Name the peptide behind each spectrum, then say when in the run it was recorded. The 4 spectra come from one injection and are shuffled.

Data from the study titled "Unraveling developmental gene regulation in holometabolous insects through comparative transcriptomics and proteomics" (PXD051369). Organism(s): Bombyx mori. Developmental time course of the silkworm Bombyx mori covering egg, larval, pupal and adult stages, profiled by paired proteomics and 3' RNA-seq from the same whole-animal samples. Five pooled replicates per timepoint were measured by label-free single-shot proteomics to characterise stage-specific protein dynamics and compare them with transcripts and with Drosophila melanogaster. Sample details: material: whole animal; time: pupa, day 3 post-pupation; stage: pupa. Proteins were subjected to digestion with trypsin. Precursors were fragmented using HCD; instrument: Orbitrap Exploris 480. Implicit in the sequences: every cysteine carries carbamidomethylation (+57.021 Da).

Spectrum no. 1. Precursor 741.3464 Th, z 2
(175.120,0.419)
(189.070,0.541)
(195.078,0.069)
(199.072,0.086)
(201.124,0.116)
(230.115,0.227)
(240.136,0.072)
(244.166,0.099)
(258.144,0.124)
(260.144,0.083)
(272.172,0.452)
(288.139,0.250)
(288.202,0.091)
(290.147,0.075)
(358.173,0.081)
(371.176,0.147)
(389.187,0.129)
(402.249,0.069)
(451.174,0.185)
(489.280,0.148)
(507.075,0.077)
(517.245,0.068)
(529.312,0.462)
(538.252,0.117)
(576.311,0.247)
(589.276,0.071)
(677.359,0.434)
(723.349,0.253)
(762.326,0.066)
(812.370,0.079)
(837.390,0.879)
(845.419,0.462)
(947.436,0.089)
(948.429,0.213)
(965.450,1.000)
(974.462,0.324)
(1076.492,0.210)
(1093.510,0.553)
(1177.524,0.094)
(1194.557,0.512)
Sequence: MGVTQQCTSSNLR (firm)
Assigned peaks:
(175.120,0.419) y1+
(189.070,0.541) b2+
(195.078,0.069) n/a
(199.072,0.086) n/a
(201.124,0.116) int. VT
(230.115,0.227) int. TQ
(240.136,0.072) int. GVT-H2O
(244.166,0.099) n/a
(258.144,0.124) int. GVT
(260.144,0.083) a3+
(272.172,0.452) n/a
(288.139,0.250) b3+
(288.202,0.091) y2+
(290.147,0.075) n/a
(358.173,0.081) int. TQQ
(371.176,0.147) b4-H2O+
(389.187,0.129) b4+
(402.249,0.069) y3+
(451.174,0.185) n/a
(489.280,0.148) y4+
(507.075,0.077) n/a
(517.245,0.068) b5+
(529.312,0.462) n/a
(538.252,0.117) y9-H2O++
(576.311,0.247) y5+
(589.276,0.071) n/a
(677.359,0.434) y6+
(723.349,0.253) n/a
(762.326,0.066) n/a
(812.370,0.079) n/a
(837.390,0.879) y7+
(845.419,0.462) n/a
(947.436,0.089) y8-H2O+
(948.429,0.213) y8-NH3+
(965.450,1.000) y8+
(974.462,0.324) n/a
(1076.492,0.210) y9-NH3+
(1093.510,0.553) y9+
(1177.524,0.094) y10-NH3+
(1194.557,0.512) y10+
Eluted at 40.3 min

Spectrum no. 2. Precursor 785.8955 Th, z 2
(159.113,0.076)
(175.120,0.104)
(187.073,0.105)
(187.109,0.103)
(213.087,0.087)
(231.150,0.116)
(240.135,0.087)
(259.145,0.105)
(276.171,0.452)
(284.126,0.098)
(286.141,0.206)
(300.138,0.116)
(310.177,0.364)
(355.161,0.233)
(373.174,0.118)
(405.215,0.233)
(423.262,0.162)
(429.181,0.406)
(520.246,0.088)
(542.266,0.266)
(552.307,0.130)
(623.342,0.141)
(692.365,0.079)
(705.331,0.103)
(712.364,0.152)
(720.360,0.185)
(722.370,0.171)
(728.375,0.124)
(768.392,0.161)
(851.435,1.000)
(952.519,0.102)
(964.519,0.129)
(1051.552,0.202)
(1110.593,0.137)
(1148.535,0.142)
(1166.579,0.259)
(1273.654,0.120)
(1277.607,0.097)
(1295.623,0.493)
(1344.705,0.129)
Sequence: FKEDSLPMAEIYK (firm)
Assigned peaks:
(159.113,0.076) n/a
(175.120,0.104) n/a
(187.073,0.105) n/a
(187.109,0.103) n/a
(213.087,0.087) n/a
(231.150,0.116) n/a
(240.135,0.087) n/a
(259.145,0.105) b2-NH3+
(276.171,0.452) b2+
(284.126,0.098) n/a
(286.141,0.206) n/a
(300.138,0.116) int. PMA
(310.177,0.364) y2+
(355.161,0.233) int. KED-H2O
(373.174,0.118) int. KED
(405.215,0.233) b3+
(423.262,0.162) y3+
(429.181,0.406) int. PMAE
(520.246,0.088) b4+
(542.266,0.266) int. PMAEI
(552.307,0.130) y4+
(623.342,0.141) y5+
(692.365,0.079) a6+
(705.331,0.103) int. PMAEIY
(712.364,0.152) y12++
(720.360,0.185) b6+
(722.370,0.171) n/a
(728.375,0.124) n/a
(768.392,0.161) n/a
(851.435,1.000) y7+
(952.519,0.102) n/a
(964.519,0.129) y8+
(1051.552,0.202) y9+
(1110.593,0.137) n/a
(1148.535,0.142) b10+
(1166.579,0.259) y10+
(1273.654,0.120) n/a
(1277.607,0.097) y11-H2O+
(1295.623,0.493) y11+
(1344.705,0.129) n/a
Eluted at 78.0 min

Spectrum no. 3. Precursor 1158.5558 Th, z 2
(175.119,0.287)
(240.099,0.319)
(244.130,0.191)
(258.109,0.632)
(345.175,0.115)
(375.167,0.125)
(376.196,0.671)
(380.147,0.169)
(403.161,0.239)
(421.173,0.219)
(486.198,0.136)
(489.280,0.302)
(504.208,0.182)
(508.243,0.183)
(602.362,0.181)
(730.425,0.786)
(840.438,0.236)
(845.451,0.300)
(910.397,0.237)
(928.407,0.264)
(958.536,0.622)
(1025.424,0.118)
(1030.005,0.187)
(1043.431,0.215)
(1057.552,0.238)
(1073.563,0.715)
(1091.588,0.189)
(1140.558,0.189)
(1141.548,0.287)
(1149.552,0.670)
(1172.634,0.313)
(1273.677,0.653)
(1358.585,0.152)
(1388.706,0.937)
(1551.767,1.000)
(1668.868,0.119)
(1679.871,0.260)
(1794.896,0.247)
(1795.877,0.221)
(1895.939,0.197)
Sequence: EQYTDKYDTVDLDQLISNR (firm)
Assigned peaks:
(175.119,0.287) y1+
(240.099,0.319) b2-H2O+
(244.130,0.191) int. DK
(258.109,0.632) b2+
(345.175,0.115) n/a
(375.167,0.125) n/a
(376.196,0.671) y3+
(380.147,0.169) int. YTD
(403.161,0.239) b3-H2O+
(421.173,0.219) b3+
(486.198,0.136) n/a
(489.280,0.302) y4+
(504.208,0.182) b4-H2O+
(508.243,0.183) int. YTDK
(602.362,0.181) y5+
(730.425,0.786) y6+
(840.438,0.236) y14++
(845.451,0.300) y7+
(910.397,0.237) b7-H2O+
(928.407,0.264) b7+
(958.536,0.622) y8+
(1025.424,0.118) b8-H2O+
(1030.005,0.187) y17++
(1043.431,0.215) b8+
(1057.552,0.238) n/a
(1073.563,0.715) y9+
(1091.588,0.189) n/a
(1140.558,0.189) n/a
(1141.548,0.287) n/a
(1149.552,0.670) precursor-H2O++
(1172.634,0.313) y10+
(1273.677,0.653) y11+
(1358.585,0.152) b11+
(1388.706,0.937) y12+
(1551.767,1.000) y13+
(1668.868,0.119) n/a
(1679.871,0.260) y14+
(1794.896,0.247) y15+
(1795.877,0.221) n/a
(1895.939,0.197) y16+
Eluted at 91.9 min

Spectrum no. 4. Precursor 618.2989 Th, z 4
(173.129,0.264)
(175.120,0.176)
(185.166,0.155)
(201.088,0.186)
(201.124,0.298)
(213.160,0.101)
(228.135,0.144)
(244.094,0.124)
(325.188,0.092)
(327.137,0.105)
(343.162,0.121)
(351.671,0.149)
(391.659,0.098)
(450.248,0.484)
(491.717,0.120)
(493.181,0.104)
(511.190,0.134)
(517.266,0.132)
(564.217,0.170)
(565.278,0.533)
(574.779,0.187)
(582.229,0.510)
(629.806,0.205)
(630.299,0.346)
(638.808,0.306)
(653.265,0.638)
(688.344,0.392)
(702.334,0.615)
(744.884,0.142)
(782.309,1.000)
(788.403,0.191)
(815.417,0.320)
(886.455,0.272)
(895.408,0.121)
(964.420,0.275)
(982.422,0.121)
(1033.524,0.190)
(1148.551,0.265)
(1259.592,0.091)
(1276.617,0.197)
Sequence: HGNDSAAELSLVQDFALHN(+0.98)GAFR (firm)
Assigned peaks:
(173.129,0.264) int. LS-CO
(175.120,0.176) y1+
(185.166,0.155) int. LV-CO
(201.088,0.186) int. AE
(201.124,0.298) int. LS
(213.160,0.101) int. LV
(228.135,0.144) int. VQ
(244.094,0.124) int. QD
(325.188,0.092) n/a
(327.137,0.105) b7++
(343.162,0.121) y6-NH3++
(351.671,0.149) y6++
(391.659,0.098) b8++
(450.248,0.484) y4+
(491.717,0.120) b10++
(493.181,0.104) b5-H2O+
(511.190,0.134) b5+
(517.266,0.132) y9++
(564.217,0.170) b6-H2O+
(565.278,0.533) y5+
(574.779,0.187) y10++
(582.229,0.510) b6+
(629.806,0.205) y11-H2O++
(630.299,0.346) y11-NH3++
(638.808,0.306) y11++
(653.265,0.638) b7+
(688.344,0.392) y12++
(702.334,0.615) y6+
(744.884,0.142) y13++
(782.309,1.000) b8+
(788.403,0.191) y14++
(815.417,0.320) y7+
(886.455,0.272) y8+
(895.408,0.121) n/a
(964.420,0.275) b10-H2O+
(982.422,0.121) b10+
(1033.524,0.190) y9+
(1148.551,0.265) y10+
(1259.592,0.091) y11-NH3+
(1276.617,0.197) y11+
Eluted at 102.5 min